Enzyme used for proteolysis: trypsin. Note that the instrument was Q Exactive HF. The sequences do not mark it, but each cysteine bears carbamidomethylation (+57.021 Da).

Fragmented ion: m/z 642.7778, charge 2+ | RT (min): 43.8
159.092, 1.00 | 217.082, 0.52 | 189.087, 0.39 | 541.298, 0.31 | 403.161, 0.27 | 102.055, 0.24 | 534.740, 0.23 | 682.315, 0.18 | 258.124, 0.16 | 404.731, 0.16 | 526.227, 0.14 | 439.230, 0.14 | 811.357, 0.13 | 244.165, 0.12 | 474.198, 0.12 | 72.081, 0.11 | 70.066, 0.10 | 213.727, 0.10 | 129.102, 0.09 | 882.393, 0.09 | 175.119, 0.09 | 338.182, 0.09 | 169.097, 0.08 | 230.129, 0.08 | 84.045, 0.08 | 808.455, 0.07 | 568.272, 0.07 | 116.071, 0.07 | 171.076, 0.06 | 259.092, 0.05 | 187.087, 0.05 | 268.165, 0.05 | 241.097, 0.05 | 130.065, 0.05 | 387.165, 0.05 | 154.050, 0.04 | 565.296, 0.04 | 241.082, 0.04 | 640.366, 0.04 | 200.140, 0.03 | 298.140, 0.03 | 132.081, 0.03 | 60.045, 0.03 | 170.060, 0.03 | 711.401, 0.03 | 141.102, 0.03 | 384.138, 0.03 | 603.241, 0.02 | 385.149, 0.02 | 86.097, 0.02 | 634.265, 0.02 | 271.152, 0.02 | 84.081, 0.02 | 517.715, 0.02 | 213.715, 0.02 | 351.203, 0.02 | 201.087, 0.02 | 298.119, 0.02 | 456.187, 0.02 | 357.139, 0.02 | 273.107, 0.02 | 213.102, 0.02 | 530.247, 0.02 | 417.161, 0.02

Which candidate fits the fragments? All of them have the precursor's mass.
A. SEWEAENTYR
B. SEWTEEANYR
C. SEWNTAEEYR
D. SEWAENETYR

Option D, SEWAENETYR.

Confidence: 0.99
What each peak is: y1 (175.119), y2 (338.182), y3 (439.230), y4 (568.272), y5 (682.315), y6 (811.357), y7 (882.393), y8^2 (534.740), b2 (217.082), b3 (403.161), b4 (474.198), b5 (603.241), y8-NH3^2 (526.227), b3-H2O (385.149), b4-H2O (456.187), a1 (60.045), a2 (189.087), precursor-NH3^2 (634.265), internal AE (201.087), internal WA-CO (230.129), internal WA (258.124), internal EWA (387.165), imm E-H2O (84.045), imm E (102.055), imm W (159.092)